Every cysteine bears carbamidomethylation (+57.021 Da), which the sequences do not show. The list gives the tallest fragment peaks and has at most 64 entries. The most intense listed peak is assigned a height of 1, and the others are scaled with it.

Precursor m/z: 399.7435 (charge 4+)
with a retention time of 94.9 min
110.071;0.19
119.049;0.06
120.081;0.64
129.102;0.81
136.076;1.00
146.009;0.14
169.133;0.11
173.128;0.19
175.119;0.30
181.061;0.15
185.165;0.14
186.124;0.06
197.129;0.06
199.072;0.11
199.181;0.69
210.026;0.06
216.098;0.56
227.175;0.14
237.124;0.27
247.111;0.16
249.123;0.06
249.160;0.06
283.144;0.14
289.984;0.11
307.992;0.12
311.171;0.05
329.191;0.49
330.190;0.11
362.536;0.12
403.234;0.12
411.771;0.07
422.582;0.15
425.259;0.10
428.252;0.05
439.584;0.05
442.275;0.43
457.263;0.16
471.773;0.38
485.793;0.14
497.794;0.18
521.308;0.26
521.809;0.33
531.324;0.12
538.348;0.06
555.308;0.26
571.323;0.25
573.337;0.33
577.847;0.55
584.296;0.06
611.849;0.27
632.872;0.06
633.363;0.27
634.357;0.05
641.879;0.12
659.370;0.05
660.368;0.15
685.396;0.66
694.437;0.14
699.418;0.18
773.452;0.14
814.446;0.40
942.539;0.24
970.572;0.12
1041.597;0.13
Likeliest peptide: IISQLVKDKELGPR (0.99)
Modifications: none | Formula: C71H126N20O21 | Monoisotopic mass: 1594.9406 Da | Mass error: +2.7 ppm | Explained intensity: 48% | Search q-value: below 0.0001 | Source protein: Pyruvate dehydrogenase E1 component (aceE, Q59637) | Location: 495-508 | Measured neutral mass: 1594.945 Da | Residues whose order the peaks leave open: Q4-L5, G12-P13
Interpreted peaks:
m/z 175.119: y1 +R
m/z 329.191: y3 +GP
m/z 442.275: y4 +L
m/z 571.323: y5 +E
m/z 699.418: y6 +K
m/z 814.446: y7 +D
m/z 942.539: y8 +K
m/z 471.773: y8(2+)
m/z 1041.597: y9 +V
m/z 521.308: y9(2+)
m/z 641.879: y11(2+) +QL
m/z 428.252: y11(3+)
m/z 685.396: y12(2+) +S
m/z 457.263: y12(3+)
m/z 227.175: b2 +II
m/z 577.847: b10(2+)
m/z 425.259: y4-NH3
m/z 632.872: y11-H2O(2+)
m/z 633.363: y11-NH3(2+)
m/z 199.181: a2
m/z 216.098: internal-SQ
m/z 521.809: y9(2+) M+1

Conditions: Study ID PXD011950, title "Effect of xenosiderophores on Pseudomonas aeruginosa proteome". Source organism: Pseudomonas aeruginosa PAO1. Sample details: strain: PAO1; material: cell lysate; medium: iron-starvation medium. Digestion was done with trypsin. The instrument used was Q Exactive.